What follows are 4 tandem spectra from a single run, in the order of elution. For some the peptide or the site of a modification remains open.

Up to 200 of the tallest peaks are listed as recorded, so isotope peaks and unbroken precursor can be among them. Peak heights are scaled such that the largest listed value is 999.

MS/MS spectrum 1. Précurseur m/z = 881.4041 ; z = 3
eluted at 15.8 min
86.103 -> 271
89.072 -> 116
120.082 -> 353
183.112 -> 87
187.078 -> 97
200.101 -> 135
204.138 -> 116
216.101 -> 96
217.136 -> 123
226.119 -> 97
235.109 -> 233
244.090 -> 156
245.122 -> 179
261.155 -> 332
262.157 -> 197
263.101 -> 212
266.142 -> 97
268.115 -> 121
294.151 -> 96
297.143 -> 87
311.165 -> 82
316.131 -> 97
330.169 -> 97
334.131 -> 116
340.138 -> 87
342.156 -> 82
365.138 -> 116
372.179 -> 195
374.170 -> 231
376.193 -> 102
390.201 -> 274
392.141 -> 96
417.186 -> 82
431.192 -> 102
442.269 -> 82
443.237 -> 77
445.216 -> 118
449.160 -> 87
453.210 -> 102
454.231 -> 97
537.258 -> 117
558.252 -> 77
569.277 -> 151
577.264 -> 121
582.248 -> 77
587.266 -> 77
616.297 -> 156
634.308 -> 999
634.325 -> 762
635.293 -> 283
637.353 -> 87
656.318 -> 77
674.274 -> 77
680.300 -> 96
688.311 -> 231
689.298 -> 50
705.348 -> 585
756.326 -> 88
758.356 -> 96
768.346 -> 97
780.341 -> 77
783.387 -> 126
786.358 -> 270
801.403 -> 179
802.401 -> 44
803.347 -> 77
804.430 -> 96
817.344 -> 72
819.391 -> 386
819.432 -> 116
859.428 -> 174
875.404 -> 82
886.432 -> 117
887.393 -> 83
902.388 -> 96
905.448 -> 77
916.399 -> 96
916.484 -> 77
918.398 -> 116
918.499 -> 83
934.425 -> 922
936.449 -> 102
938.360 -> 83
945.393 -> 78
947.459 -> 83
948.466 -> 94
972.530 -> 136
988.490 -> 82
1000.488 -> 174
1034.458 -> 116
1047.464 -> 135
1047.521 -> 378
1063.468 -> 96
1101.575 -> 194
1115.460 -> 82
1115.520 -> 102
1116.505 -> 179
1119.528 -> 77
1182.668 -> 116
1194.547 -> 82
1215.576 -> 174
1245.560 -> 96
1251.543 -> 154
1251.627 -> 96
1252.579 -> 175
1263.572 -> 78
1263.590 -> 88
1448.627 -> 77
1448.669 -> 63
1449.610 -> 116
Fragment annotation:
y2: 204.138
y3: 261.155
y4: 390.201
y5: 537.258
y6: 634.325
y7: 705.348
y8: 819.391
y9: 934.425
y10: 1047.521
b2: 200.101
b7: 786.358
b8: 887.393
b9: 1000.488
b10: 1115.520
b10^2: 558.252
b13: 1448.669
y4-H2O: 372.179
y6-H2O: 616.297
y8-H2O: 801.403
y9-H2O: 916.399
b7-H2O: 768.346
b11-NH3: 1245.560
parent-H2O^3: 875.404
internal EGG: 244.090
internal PFE: 374.170
internal DFE: 392.141
internal PFEG: 431.192
immonium F: 120.082
y8-H2O isotope: 802.401
Best hit: AQN(deam)DDKLTIDFEGFIDNAPFEGGK 0.90
Error: -10.6 ppm; Measured neutral mass: 2641.190 Da

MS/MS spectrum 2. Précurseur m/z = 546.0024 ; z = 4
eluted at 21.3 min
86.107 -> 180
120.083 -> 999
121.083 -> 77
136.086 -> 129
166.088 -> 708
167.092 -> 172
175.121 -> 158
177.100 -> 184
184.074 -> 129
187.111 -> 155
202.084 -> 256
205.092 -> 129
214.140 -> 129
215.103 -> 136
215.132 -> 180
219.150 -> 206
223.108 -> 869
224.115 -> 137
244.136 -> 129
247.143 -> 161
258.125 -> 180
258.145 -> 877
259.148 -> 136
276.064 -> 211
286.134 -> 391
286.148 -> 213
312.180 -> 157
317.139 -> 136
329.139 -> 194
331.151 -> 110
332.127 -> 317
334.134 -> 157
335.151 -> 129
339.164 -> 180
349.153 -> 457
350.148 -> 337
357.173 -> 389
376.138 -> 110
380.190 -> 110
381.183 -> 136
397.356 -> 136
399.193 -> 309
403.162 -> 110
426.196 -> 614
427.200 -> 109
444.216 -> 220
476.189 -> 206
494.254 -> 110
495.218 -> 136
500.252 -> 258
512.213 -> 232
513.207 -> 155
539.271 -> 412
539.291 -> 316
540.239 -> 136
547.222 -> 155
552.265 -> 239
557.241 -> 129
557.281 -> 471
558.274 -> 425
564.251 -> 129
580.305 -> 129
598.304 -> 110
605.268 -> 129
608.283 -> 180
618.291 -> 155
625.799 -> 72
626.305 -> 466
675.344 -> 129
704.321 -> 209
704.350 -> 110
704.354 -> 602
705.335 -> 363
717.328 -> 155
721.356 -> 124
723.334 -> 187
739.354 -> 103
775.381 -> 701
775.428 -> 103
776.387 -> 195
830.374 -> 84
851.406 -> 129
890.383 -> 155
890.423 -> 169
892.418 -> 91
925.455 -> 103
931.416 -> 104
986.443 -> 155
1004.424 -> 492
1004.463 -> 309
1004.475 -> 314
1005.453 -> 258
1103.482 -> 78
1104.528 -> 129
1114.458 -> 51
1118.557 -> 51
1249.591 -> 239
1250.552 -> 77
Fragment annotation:
y1: 175.121
y2: 312.180
y4: 500.252
y5: 557.281
y6: 704.350
y7: 775.381
y8: 890.423
y9: 1004.463
y10^2: 552.265
y11^2: 625.799
y12^2: 675.344
b2: 286.134
b3: 357.173
b4: 444.216
b6: 717.328
b8: 931.416
y5-H2O: 539.271
y9-H2O: 986.443
b3-H2O: 339.164
b4-H2O: 426.196
b5-H2O: 539.291
a2: 258.145
immonium F: 120.083
a2 isotope: 259.148
b4-H2O isotope: 427.200
y7 isotope: 776.387
Best hit: (cam)-DLASLC(cam)DVFVNDAFGTSHR 0.65; D(cam)LASLC(cam)DVFVNDAFGTSHR 0.05
Positional isomers that this scan does not fully resolve.
Measured neutral mass: 2179.980 Da

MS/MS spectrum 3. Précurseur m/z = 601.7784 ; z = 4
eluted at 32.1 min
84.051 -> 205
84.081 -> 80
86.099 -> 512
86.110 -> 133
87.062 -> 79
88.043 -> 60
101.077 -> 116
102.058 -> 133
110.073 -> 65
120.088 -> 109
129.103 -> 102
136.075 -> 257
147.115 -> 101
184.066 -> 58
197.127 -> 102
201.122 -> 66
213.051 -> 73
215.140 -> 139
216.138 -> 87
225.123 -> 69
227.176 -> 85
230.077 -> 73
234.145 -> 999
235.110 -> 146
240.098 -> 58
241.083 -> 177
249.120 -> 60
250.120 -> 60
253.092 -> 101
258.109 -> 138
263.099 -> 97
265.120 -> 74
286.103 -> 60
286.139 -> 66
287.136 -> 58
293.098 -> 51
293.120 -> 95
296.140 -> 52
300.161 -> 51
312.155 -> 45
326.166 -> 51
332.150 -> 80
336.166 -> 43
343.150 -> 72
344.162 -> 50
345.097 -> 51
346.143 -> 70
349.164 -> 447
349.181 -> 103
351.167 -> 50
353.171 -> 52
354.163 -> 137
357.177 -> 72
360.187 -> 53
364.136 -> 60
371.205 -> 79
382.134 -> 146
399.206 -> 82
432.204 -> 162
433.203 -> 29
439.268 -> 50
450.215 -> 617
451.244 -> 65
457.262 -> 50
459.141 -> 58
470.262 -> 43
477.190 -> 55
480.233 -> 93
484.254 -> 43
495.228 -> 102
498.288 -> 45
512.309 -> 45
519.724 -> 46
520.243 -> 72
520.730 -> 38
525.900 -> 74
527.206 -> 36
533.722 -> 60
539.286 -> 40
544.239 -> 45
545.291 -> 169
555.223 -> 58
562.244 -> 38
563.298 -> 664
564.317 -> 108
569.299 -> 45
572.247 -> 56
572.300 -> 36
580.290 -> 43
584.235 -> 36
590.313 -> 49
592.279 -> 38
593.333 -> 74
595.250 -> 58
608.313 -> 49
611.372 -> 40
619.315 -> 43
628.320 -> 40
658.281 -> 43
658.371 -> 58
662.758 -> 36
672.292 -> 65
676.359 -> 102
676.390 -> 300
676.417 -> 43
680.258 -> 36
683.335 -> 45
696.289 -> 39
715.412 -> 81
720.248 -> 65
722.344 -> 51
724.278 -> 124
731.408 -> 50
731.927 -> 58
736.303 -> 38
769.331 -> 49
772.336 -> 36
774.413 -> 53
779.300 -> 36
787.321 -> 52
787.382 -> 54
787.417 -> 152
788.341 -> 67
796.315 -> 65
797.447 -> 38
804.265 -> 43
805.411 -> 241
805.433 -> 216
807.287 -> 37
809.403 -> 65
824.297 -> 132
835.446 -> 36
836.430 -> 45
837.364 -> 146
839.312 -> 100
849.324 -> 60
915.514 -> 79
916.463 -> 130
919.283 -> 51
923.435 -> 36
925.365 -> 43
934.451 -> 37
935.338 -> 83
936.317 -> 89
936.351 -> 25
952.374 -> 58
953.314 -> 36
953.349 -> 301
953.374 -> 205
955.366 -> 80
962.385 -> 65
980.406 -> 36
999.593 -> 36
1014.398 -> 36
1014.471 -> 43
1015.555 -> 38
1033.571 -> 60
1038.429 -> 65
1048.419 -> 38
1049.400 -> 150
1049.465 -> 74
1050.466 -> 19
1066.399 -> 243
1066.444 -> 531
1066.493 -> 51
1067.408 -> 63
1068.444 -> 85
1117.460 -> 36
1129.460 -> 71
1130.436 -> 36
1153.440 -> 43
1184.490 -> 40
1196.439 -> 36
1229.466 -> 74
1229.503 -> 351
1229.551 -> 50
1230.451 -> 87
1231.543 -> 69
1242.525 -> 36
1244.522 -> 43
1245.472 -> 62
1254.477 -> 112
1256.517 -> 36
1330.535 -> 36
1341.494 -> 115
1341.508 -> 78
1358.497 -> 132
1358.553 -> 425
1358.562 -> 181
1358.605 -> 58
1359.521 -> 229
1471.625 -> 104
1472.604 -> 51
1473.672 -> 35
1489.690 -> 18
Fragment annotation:
y1: 147.115
y2: 234.145
y4: 450.215
y5: 563.298
y6: 676.390
y7: 805.433
b2: 230.077
b4: 459.141
b8: 953.349
b8^2: 477.190
b9: 1066.444
b9^2: 533.722
b10: 1229.503
b11: 1358.553
b12: 1471.625
y1-H2O: 129.103
y2-H2O: 216.138
y3-NH3: 332.150
y4-H2O: 432.204
y5-H2O: 545.291
y6-H2O: 658.371
y7-H2O: 787.417
y8-NH3: 916.463
b2-NH3: 213.051
b7-NH3: 807.287
b8-H2O: 935.338
b8-NH3: 936.317
b9-H2O: 1048.419
b9-NH3: 1049.400
b11-NH3: 1341.508
a8: 925.365
internal LT-H2O: 197.127
internal LT: 215.140
internal IL: 227.176
internal QE-H2O: 240.098
internal DH: 253.092
internal QE: 258.109
internal DHE: 382.134
immonium K-NH3: 84.081
immonium L/I: 86.099
immonium H: 110.073
immonium Y: 136.075
Best hit: NDDNIDHEIYELQEILTN(deam)SK 0.99
Error: -9.7 ppm; Measured neutral mass: 2403.084 Da

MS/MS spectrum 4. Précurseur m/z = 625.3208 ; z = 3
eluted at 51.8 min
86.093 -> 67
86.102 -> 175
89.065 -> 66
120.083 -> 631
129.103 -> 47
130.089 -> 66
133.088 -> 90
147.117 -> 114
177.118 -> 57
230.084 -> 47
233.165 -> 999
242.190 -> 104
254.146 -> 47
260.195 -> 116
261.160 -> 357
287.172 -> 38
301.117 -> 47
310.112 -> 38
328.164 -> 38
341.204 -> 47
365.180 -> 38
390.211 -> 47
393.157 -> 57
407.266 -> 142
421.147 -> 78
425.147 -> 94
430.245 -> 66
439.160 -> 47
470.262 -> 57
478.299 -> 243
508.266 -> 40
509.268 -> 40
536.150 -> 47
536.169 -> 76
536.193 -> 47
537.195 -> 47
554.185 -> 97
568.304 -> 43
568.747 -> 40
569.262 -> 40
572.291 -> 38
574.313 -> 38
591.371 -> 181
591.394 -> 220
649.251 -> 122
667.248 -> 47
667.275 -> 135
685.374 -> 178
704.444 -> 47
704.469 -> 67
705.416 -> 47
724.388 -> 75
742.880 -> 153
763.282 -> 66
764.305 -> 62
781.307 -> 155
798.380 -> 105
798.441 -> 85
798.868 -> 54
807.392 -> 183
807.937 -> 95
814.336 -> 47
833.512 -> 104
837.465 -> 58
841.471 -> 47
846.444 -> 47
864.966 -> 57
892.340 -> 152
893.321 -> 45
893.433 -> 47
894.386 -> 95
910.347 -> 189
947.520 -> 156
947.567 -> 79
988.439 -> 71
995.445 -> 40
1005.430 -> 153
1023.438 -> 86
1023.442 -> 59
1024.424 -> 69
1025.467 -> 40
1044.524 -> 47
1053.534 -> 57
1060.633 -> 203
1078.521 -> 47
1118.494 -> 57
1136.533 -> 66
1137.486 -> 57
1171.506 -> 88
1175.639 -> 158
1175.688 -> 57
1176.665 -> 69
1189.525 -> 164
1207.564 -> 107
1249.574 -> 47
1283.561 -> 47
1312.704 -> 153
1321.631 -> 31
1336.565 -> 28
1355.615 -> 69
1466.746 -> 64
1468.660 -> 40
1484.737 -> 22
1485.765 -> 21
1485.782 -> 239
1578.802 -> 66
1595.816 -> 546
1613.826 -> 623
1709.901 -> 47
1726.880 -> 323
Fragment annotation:
y2: 260.195
y3: 407.266
y4: 478.299
y5: 591.394
y6: 704.469
y7: 833.512
y8: 947.567
y9: 1060.633
y10: 1175.688
y11: 1312.704
y12^2: 685.374
y13^2: 742.880
y14: 1613.826
y15: 1726.880
b2: 261.160
b7: 814.336
y1-H2O: 129.103
y1-NH3: 130.089
y13-H2O: 1466.746
y14-H2O: 1595.816
y15-NH3: 1709.901
b9-H2O: 1023.442
b9-NH3: 1024.424
a2: 233.165
internal N(deam)GH: 310.112
internal EN(deam)GH: 439.160
internal LNEL: 470.262
immonium F: 120.083
Best hit: FLEN(deam)GHDLNELLAFIK 0.98
Error: -11.5 ppm; Measured neutral mass: 1872.941 Da

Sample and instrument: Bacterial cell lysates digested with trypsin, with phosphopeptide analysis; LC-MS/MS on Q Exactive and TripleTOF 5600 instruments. Experimental condition: organism: Helicobacter pylori. Peptides were produced with trypsin as the protease.